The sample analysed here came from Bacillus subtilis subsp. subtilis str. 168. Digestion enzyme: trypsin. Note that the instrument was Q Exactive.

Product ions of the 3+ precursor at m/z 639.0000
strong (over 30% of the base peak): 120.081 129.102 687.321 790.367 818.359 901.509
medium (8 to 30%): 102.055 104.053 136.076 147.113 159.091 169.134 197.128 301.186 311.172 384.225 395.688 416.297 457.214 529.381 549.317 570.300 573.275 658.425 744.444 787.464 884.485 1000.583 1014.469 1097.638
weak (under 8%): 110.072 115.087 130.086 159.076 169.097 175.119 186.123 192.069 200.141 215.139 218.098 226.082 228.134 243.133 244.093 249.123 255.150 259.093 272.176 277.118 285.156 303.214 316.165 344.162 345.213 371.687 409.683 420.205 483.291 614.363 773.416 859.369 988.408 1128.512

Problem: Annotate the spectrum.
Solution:
* 102.06 = immonium E
* 104.05 = immonium M
* 129.10 = y1-H2O+
* 130.09 = y1-NH3+
* 147.11 = y1+
* 159.09 = immonium W
* 169.13 = int(PV-CO)
* 197.13 = int(PV)
* 200.14 = y3-NH3++
* 215.14 = int(EI-CO)
* 226.08 = int(EN-H2O)
* 243.13 = int(EI)
* 244.09 = int(EN)
* 259.09 = int(EE)
* 303.21 = y2+
* 311.17 = int(PVN)
* 344.16 = b5++
* 409.68 = b6++
* 416.30 = y3+
* 529.38 = y4+
* 549.32 = y9++
* 573.28 = b4+
* 658.43 = y5+
* 687.32 = b5+
* 787.46 = y6+
* 790.37 = a6+
* 818.36 = b6+
* 884.49 = y7-NH3+
* 901.51 = y7+
* 1000.58 = y8+
* 1014.47 = b8+
* 1097.64 = y9+
* 1128.51 = b9+

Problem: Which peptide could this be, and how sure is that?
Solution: WRTENMPVNEEILRK
Match confidence: 0.98

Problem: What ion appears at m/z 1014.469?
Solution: The peak at m/z 1014.469 is b8+: the first 8 residues (WRTENMPV), charge 1+.